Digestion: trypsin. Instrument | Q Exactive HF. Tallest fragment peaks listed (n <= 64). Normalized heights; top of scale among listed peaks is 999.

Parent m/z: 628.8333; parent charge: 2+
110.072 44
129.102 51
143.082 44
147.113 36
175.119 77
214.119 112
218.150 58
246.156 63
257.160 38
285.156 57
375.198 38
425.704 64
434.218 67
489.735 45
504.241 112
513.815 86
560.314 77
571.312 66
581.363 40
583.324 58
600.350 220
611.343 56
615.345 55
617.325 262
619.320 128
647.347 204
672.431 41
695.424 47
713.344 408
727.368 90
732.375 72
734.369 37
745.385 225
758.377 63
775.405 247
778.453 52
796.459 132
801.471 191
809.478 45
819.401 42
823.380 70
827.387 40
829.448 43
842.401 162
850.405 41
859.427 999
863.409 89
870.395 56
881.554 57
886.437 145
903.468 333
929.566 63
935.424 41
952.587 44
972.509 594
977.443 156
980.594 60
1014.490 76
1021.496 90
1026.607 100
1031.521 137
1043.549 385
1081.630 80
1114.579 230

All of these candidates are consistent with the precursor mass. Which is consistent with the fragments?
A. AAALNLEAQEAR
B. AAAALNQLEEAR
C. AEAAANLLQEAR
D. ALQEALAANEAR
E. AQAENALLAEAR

Answer: B

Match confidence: 99%
Fragment ions: 175.119 y1 +R | 246.156 y2 +A | 375.198 y3 +E | 504.241 y4 +E | 617.325 y5 +L | 745.385 y6 +Q | 859.427 y7 +N | 972.509 y8 +L | 1043.549 y9 +A | 1114.579 y10 +A | 143.082 b2 +AA | 214.119 b3 +A | 285.156 b4 +A | 727.368 y6-H2O | 842.401 y7-NH3 | 257.160 a4